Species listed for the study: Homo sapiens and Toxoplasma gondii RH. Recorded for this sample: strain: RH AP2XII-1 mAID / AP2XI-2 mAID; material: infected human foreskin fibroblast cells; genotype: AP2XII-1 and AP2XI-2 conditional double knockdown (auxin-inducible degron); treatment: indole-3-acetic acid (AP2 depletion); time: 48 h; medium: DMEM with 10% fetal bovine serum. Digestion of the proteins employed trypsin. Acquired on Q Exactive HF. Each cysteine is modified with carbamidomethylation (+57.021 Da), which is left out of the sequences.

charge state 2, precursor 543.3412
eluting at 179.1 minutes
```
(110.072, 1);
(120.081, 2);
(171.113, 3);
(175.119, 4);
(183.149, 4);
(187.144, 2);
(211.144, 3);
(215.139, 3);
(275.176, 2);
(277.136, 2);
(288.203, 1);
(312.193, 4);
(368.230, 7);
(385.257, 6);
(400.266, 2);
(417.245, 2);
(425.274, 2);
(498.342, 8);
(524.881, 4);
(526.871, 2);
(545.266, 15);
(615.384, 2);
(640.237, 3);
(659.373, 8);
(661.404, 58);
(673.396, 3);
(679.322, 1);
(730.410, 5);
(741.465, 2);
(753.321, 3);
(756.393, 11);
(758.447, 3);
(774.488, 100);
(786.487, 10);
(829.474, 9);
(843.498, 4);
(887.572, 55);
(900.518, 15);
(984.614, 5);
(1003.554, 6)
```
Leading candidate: TPILYIPLR
Posterior probability: 0.99
Next best: -
Formula: C53H88N12O12; Calculated mass: 1084.6645 Da; Intensity explained: 66%; Backbone bonds with an ion: 7 of 8; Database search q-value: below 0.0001; Protein match: DNA-directed RNA polymerase subunit (BN1205_104680, V4YU85); Organism: Toxoplasma gondii
Fragment matches:
  774.488 y6
  661.404 y5
  887.572 y7
  498.342 y4
  368.230 y3-NH3
  385.257 y3
  312.193 b3
  183.149 internal-PI-CO
  175.119 y1
  211.144 internal-PI
  171.113 a2
  425.274 b4
  288.203 y2
Probably co-isolated: ALAAVLEELR/2 at m/z 542.82, with y3 417.245, y5 659.373, y7 829.474, y8 900.518